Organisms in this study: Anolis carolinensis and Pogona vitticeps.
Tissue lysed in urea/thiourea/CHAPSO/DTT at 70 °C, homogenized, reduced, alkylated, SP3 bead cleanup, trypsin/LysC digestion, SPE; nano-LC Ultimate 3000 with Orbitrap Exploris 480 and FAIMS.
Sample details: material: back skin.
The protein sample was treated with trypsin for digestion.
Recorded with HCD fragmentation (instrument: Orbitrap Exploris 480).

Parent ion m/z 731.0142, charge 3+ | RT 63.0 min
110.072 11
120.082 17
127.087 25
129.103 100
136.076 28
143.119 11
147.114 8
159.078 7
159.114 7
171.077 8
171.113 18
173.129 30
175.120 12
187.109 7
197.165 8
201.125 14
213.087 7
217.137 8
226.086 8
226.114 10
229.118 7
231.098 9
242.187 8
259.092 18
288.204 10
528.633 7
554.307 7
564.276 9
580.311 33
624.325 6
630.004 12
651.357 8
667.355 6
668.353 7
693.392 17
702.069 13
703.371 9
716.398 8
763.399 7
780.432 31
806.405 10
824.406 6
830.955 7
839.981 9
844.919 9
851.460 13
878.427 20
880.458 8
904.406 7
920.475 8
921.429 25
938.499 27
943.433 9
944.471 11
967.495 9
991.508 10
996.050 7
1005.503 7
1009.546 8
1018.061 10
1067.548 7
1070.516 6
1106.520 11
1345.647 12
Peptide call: EEMLSQKDYESASLYEIR
Certainty: confident, 98%
Mods: none
Elemental formula: C94H147N23O35S
Theoretical neutral mass: 2190.0151 Da
Intensity explained: 30%
Backbone bonds with an ion: 11 of 17
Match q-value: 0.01
From protein: Alpha-actinin-3 (ACTN3, A0A6J0V847)
Location: 423-440
Taxon: Pogona vitticeps
Neutral mass: 2190.021 Da
Order not shown by the fragments: M3-L4, S5-K7, D8-Y9, Y15-E16
Peak assignments: 136.076 is immonium Y, 175.120 is y1, 231.098 is a2, 259.092 is b2, 288.204 is y2, 580.311 is y4, 693.392 is y5, 763.399 is y6-NH3, 780.432 is y6, 844.919 is y14^2, 851.460 is y7, 920.475 is y8-H2O, 938.499 is y8, 943.433 is b8-H2O, 1067.548 is y9, 1345.647 is y11